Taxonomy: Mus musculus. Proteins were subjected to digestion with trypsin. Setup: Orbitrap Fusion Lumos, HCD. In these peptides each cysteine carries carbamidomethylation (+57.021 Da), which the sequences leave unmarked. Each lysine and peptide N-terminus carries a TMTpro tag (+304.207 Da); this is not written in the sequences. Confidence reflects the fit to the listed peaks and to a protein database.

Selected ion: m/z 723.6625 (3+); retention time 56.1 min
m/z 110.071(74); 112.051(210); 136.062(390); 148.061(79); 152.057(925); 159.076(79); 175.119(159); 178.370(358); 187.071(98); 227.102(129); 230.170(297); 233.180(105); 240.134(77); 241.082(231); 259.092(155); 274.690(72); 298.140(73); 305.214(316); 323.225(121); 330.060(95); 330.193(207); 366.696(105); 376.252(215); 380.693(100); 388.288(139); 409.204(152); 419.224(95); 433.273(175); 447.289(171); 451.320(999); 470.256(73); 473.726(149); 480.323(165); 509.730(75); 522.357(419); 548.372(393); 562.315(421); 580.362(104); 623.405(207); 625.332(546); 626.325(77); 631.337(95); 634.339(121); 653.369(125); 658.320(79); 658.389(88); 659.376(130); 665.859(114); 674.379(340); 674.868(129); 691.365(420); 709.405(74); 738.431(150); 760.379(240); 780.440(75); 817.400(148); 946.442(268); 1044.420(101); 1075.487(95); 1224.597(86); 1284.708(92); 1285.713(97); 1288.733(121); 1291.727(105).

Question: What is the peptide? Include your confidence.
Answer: AADS(ph)EGEEEEDTAK, 0.99

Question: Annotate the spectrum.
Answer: y1 451.320 | y2 522.357 | y3 623.405 | y4 738.431 | b1 376.252 | b2 447.289 | b3 562.315 | b7 1044.420 | b4-H3PO4 631.337 | b5-H3PO4 760.379 | b6-H3PO4 817.400 | b7-H3PO4 946.442 | b8-H3PO4 1075.487 | cleaved tag 305.214

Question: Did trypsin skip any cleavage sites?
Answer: Zero.

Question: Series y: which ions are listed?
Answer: y1, y2, y3 and y4.

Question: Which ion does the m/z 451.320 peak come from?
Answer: Assignment for m/z 451.320: y1, i.e. the last residue (K), charge 1+.